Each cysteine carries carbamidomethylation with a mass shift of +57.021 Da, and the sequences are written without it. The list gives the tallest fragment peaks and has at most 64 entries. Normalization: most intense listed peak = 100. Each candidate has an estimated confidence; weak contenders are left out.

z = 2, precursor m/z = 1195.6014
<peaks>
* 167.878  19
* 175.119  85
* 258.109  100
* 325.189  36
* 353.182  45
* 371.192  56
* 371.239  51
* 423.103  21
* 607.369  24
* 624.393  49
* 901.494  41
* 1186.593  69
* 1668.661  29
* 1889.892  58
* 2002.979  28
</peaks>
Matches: no peptide assigned
Precursor neutral mass: 2389.188 Da

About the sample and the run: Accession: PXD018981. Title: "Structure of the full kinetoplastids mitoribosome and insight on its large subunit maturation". Organisms in this study: Leishmania tarentolae and Trypanosoma cruzi cruzi. The peptides were measured on Q Exactive.